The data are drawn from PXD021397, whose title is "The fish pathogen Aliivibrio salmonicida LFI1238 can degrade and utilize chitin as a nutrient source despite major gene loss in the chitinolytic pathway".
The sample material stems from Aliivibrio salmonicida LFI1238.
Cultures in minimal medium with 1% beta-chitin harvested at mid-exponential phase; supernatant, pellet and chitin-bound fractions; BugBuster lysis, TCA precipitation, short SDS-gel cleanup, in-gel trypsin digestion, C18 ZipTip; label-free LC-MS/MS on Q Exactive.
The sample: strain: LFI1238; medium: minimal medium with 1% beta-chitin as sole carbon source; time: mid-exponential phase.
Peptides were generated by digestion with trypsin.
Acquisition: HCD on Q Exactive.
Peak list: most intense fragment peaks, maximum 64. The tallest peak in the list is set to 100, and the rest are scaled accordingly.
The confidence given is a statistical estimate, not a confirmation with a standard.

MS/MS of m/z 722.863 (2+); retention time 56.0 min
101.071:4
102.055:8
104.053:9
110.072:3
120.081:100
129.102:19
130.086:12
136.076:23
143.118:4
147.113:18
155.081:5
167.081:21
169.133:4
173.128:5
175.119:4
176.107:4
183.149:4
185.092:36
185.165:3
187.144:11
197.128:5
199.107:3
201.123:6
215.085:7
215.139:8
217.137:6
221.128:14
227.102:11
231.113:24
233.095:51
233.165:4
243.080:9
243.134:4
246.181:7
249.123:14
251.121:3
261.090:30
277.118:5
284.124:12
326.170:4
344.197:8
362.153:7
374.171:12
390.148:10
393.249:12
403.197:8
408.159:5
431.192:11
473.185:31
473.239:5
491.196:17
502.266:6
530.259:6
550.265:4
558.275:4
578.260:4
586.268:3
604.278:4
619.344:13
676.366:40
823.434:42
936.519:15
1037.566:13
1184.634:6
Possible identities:
* EMFTLFGPEFVK (secure)
Formula: C70H101N13O18S | Theoretical neutral mass: 1443.7108 Da | Explained intensity: 72% | Protein match: Orotidine 5'-phosphate decarboxylase (pyrF, B6EIY4) | Neutral mass: 1443.711 Da | Order taken from the database: E1-M2, P8-E9
Annotation:
102.055  a1
104.053  M immonium
120.081  F immonium
129.102  y1-H2O
130.086  y1-NH3
147.113  y1
155.081  int GP
187.144  int TL-CO
197.128  int TL-H2O
199.107  int PE-CO
215.139  int TL
221.128  int FT-CO
227.102  int PE
231.113  int FT-H2O
233.095  a2
243.080  b2-H2O
246.181  y2
249.123  int FT
261.090  b2
277.118  int EF
284.124  int GPE
374.171  int PEF
390.148  b3-H2O
393.249  y3
408.159  b3
431.192  int FGPE
473.239  int PEFV
491.196  b4-H2O
604.278  b5-H2O
619.344  y5
676.366  y6
823.434  y7
936.519  y8
1037.566  y9
1184.634  y10